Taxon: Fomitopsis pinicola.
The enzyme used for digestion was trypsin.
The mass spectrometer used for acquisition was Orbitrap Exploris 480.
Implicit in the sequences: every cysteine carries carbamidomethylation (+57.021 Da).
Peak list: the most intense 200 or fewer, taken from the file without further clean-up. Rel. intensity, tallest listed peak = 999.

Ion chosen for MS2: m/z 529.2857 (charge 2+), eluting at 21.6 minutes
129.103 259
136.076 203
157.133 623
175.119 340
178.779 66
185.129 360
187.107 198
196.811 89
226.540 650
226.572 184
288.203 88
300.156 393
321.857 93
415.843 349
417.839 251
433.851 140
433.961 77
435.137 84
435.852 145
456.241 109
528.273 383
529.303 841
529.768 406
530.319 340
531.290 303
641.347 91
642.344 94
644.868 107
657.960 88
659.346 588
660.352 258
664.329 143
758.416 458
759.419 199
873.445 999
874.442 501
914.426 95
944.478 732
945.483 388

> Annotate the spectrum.
175.119 -> y1 +R; 531.290 -> y4 +EQV; 659.346 -> y5 +Q; 758.416 -> y6 +V; 873.445 -> y7 +D; 944.478 -> y8 +A; 185.129 -> b2 +IA; 300.156 -> b3 +D; 157.133 -> a2; 660.352 -> y5 M+1; 759.419 -> y6 M+1; 874.442 -> y7 M+1; 945.483 -> y8 M+1

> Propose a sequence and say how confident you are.
IADVQEQVR - 99%